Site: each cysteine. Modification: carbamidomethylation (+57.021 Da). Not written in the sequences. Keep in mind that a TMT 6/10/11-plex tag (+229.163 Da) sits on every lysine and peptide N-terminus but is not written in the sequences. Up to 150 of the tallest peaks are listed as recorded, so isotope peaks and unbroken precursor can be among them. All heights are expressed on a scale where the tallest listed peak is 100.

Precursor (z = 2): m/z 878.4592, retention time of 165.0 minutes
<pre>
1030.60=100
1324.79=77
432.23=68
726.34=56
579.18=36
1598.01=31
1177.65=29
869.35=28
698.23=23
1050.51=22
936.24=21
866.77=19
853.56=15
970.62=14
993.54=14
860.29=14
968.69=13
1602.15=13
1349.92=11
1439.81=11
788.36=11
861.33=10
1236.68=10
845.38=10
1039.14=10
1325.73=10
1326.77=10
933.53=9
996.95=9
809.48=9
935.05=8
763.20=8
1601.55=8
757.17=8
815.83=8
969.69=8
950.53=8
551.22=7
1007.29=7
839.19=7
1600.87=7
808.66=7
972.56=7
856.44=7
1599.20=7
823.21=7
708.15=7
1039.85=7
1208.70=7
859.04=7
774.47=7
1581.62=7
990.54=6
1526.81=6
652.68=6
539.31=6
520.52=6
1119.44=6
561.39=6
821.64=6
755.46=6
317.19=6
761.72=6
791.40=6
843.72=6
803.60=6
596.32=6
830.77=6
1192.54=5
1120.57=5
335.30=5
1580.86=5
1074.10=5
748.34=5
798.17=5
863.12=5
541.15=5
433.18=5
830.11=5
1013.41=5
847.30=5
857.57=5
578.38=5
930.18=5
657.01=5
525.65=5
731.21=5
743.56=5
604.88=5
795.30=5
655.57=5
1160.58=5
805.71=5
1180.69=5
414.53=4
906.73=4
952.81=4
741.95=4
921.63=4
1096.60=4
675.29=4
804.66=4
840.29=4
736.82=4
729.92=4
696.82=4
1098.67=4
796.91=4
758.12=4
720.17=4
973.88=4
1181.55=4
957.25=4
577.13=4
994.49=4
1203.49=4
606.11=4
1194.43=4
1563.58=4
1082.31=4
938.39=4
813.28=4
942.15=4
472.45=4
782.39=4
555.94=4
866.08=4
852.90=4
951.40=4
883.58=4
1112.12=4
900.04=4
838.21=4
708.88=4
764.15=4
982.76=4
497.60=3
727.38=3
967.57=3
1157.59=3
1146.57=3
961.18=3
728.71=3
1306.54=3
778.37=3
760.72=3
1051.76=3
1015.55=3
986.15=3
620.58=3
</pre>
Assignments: 763.20 y6, 933.53 y8 +GL, 1030.60 y9 +P, 1177.65 y10 +F, 1324.79 y11 +F, 1439.81 y12 +D, 317.19 b1 +S, 432.23 b2 +D, 579.18 b3 +F, 726.34 b4 +F, 993.54 b7 +PGL, 1050.51 b8 +G, 1236.68 b9 +W, 1349.92 b10 +L, 561.39 b3-H2O, 698.23 a4, 869.35 precursor-H2O^2, 433.18 b2+i, 727.38 b4+i, 764.15 y6+i, 994.49 b7+i, 1325.73 y11+i
Top hit: SDFFPGLGWLMTR
Confidence: 99%
Alternative assignments: nothing close
Chemical formula: C80[13C]4H123N18[15N]O20S | Precursor error: +1.2 ppm | Share of listed intensity explained: 41% | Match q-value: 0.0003 | Protein match: Calnexin (PAPYR_413, A0ABQ8UVM9) | Protein positions: 270-282 | Protein's organism: Paratrimastix pyriformis | Observed mass: 1754.904 Da

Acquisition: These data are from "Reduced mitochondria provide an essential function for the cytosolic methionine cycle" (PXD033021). The sample material stems from Paratrimastix pyriformis. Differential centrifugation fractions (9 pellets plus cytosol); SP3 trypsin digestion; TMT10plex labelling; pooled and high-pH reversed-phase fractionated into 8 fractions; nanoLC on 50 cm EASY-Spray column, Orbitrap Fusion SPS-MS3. Proteolysis was carried out with trypsin. Acquired on Orbitrap Fusion with CID. Expect fragment mass errors of up to 0.5 m/z.